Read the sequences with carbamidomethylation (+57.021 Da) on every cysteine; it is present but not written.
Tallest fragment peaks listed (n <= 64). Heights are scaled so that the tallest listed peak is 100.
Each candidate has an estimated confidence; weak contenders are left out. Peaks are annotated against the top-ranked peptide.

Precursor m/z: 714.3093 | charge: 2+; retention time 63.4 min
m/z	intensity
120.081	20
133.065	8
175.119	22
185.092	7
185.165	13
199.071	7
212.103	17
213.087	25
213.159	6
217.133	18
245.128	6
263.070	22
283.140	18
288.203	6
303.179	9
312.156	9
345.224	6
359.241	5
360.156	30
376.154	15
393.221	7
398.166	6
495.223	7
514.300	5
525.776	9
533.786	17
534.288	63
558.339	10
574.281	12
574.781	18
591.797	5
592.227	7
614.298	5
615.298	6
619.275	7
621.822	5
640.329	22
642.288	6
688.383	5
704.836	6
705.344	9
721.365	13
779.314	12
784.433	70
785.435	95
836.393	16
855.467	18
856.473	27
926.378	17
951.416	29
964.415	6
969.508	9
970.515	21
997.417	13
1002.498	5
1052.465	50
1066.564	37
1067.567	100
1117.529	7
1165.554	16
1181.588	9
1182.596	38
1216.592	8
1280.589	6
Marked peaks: 175.119 is y1, 345.224 is y3, 721.365 is y6, 836.393 is y7, 951.416 is y8, 1052.465 is y9, 1165.554 is y10, 1280.589 is y11, 263.070 is b2, 376.154 is b3, 592.227 is b5, 574.281 is y10-H2O++, 199.071 is b2-CH4SO, 312.156 is b3-CH4SO
Putative peptide: M[Oxidation]DLTDDSW[Dioxidation]AAVR
Confidence: 85%
Runners-up: none
Modified residues: oxidation on M1 and dioxidation on W8
Elemental formula: C58H90N16O24S
Calculated monoisotopic mass: 1426.6035 Da
Error: +0.4 ppm
Intensity explained: 20%
Protein: Transcription termination/antitermination protein NusG (nusG, P9WIU9)
Protein positions: 113-124
Measured neutral mass: 1426.604 Da

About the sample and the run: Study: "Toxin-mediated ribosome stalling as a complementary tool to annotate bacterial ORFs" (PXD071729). Organism: Mycobacterium tuberculosis H37Rv. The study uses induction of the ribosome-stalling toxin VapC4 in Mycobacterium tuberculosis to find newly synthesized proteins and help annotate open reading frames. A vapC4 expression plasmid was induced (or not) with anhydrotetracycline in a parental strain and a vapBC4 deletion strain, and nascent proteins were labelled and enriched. The sample was digested using trypsin. Acquisition instrument: Orbitrap Eclipse.